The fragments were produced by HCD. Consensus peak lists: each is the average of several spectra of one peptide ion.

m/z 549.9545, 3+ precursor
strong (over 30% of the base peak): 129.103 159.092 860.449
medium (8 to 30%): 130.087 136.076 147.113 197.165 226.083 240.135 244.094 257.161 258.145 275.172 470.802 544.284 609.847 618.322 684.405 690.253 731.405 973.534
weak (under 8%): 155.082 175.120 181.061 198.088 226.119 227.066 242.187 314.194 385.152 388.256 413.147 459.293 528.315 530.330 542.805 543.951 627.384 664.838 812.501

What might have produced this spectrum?
QDWYDKKGPAAIQK 0.99

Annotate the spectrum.
y1-18 (129.103) | immonium W (159.092) | immonium Y (136.076) | y7 (684.405) | y1 (147.113) | y1-17 (130.087) | p-17^3+ (544.284) | b2-18 (226.083) | y2-17 (258.145) | y9^2+ (470.802) | b5-18 (690.253) | int PAA (240.135) | y11^2+ (609.847) | b2 (244.094) | y2-18 (257.161) | y2 (275.172) | y8 (812.501) | int GPA (226.119) | b3-17 (413.147) | y6 (627.384) | b2-17 (227.066) | p-18^3+ (543.951) | y10^2+ (528.315) | y5 (530.330) | y6^2+ (314.194) | y4 (459.293) | y3 (388.256) | int GP (155.082)

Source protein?
Keratin, type I cytoskeletal 9 (KRT9, P35527), residues 186 to 199.

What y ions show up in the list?
y1, y2, y3, y4, y5, y6, y7, y8, y9, y10 and y11.

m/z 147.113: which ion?
The peak at m/z 147.113 comes from y1, that is, the last residue (K), charge 1+.